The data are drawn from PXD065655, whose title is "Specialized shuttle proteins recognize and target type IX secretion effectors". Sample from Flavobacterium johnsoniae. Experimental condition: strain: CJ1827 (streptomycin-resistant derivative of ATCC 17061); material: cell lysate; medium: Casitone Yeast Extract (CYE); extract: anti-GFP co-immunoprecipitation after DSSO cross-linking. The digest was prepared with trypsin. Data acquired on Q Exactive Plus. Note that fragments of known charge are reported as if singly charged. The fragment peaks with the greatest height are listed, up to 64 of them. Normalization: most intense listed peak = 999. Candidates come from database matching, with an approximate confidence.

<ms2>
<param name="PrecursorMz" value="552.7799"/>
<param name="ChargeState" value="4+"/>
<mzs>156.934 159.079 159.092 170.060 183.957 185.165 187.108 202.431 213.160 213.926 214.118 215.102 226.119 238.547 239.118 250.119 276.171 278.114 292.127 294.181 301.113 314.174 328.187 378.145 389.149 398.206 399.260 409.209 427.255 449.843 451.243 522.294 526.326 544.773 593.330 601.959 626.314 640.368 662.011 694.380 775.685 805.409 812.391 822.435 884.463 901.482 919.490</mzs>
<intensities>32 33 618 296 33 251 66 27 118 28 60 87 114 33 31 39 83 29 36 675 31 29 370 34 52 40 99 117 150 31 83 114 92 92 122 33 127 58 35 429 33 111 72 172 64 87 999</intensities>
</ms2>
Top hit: VLDVVNYQGDWPQTAIDFK
Certainty: near certain
Lower-ranked matches: none found
Modified residues: none
Elemental formula: C102H150N24O31
Monoisotopic mass: 2207.0899 Da
Precursor error: +0.3 ppm
Bond coverage: 12 of 18
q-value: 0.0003
Precursor neutral mass: 2207.090 Da
Annotated peaks: 159.092 [immonium W] | 185.165 [a2] | 187.108 [internal DV-CO] | 213.160 [b2] | 214.118 [internal VN] | 215.102 [internal DV] | 226.119 [internal PQ] | 250.119 [internal NY-CO] | 276.171 [y2-H2O] | 278.114 [internal NY] | 292.127 [internal YQ] | 294.181 [y2] | 301.113 [internal QGD] | 314.174 [internal DVV] | 328.187 [b3] | 398.206 [internal PQTA] | 399.260 [a4] | 409.209 [y3] | 427.255 [b4] | 451.243 [y8-H2O²⁺] | 522.294 [y4] | 526.326 [b5] | 544.773 [y9-NH3²⁺] | 593.330 [y5] | 626.314 [internal PQTAID] | 640.368 [b6] | 694.380 [y6] | 805.409 [y7-NH3] | 822.435 [y7] | 901.482 [y8-H2O] | 919.490 [y8]